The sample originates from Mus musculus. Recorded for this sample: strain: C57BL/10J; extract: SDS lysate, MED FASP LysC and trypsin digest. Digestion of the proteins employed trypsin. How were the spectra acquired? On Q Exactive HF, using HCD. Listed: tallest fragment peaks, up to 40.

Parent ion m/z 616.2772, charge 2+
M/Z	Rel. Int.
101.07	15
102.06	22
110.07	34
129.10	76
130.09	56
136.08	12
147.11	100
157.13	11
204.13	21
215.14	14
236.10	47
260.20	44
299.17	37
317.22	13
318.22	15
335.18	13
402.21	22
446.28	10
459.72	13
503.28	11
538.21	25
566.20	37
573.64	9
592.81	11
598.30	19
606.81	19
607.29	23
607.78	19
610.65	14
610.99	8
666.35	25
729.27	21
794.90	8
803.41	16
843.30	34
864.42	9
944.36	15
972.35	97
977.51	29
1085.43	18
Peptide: [-17.0265]-QCVDHYNEIK, probability 0.99
Modified residues: cyclisation to pyroglutamate on the N-terminus | Molecular formula: C53H78N14O18S | Precursor mass error: +4.8 ppm | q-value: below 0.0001 | Organism: Mus musculus | Neutral mass: 1230.540 Da | Order not fixed by the main ion series: Q1-V3
Peak annotations:
147.11: y1
972.35: b8
129.10: y1-H2O
130.09: y1-NH3
260.20: y2
566.20: b5
843.30: b7
110.07: immonium H
538.21: a5
666.35: y5
402.21: y6 2+
102.06: immonium E
729.27: b6
1085.43: b9
803.41: y6
101.07: immonium Q
944.36: a8
459.72: y7 2+
136.08: immonium Y
503.28: y4